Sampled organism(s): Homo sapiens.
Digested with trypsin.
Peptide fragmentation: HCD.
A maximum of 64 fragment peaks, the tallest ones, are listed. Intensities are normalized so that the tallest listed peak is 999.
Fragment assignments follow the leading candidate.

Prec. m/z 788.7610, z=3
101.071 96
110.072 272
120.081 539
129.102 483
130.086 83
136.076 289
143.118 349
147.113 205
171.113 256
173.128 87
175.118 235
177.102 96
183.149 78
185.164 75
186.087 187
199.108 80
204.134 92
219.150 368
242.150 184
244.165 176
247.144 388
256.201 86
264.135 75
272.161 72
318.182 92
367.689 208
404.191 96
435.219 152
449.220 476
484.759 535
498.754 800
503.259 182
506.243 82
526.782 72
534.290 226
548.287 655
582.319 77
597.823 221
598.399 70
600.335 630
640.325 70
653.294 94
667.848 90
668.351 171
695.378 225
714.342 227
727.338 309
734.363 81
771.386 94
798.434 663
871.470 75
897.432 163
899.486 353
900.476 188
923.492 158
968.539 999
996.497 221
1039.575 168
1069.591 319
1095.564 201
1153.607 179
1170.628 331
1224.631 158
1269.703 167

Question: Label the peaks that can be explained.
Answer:
- y_1 +K, 147.113
- y_2 +G, 204.134
- y_6, 600.335
- y_8 +PT, 798.434
- y_9 +T, 899.486
- y_11 +GI, 1069.591
- y_12 +T, 1170.628
- y_13 +V, 1269.703
- b_6, 734.363
- b_6++, 367.689
- b_7 +Y, 897.432
- b_7++, 449.220
- b_8 +V, 996.497
- b_8++, 498.754
- b_9 +V, 1095.564
- b_9++, 548.287
- b_10++ +V, 597.823
- y_1-H2O, 129.102
- y_1-NH3, 130.086
- y_6-H2O, 582.319
- y_11-NH3++, 526.782
- y_12-NH3, 1153.607
- b_12-H2O++, 667.848
- b_12-NH3++, 668.351
- internal GI-CO, 143.118
- internal GI, 171.113
- internal TP, 199.108
- internal TGI, 272.161
- imm(H), 110.072
- imm(Y), 136.076

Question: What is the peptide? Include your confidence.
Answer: [+43.0058]-HRPDGKYVVVTGITPTPLGEGK
Conf.: 0.90
Not ruled out: HRPDGK[+43.0058]YVVVTGITPTPLGEGK (0.10)

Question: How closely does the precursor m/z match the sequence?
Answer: That is an error of +0.6 ppm, since the calculated m/z is 788.7605.

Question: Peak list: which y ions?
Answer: y1, y2, y6, y8, y9, y11, y12 and y13.

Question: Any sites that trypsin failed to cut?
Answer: The count is 1, after K6.

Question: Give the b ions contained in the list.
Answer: b6, b7, b8, b9 and b10.